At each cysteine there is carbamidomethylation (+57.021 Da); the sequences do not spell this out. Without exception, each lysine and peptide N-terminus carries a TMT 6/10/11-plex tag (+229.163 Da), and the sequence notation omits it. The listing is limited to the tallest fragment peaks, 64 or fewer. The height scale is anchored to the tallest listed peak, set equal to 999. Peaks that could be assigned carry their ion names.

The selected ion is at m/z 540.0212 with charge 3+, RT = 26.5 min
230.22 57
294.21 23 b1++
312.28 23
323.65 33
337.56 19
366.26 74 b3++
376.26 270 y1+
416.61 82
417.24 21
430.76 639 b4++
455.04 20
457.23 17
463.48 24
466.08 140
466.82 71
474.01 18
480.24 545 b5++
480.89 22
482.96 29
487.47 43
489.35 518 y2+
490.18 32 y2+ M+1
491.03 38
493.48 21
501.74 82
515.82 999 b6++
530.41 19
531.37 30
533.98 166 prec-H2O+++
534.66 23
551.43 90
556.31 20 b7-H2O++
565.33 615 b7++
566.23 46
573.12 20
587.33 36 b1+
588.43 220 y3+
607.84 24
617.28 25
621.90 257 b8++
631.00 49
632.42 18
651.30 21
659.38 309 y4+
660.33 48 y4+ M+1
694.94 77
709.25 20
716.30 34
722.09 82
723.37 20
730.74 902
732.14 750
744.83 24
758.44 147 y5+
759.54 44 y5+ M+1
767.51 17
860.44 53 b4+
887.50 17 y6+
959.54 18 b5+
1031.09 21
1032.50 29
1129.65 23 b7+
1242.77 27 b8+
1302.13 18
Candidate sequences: {"KSGEVAVLK": "secure"}
Mods: only the fixed ones | Chemical formula: C65[13C]12H135N14[15N]3O19 | Calculated monoisotopic mass: 1617.0434 Da | Precursor error: -1.0 ppm | Measured neutral mass: 1617.042 Da

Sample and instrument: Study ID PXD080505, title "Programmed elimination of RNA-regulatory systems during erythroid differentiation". The study's record names Homo sapiens and Mus musculus. Sample details: material: sorted blood reticulocytes; method: TMT multiplexed, SPS-MS3 with FAIMS; fraction: BPRP fraction 01. Proteolytic enzyme: trypsin. Fragmented by CID. MS2 resolution: low (0.5 m/z tolerance).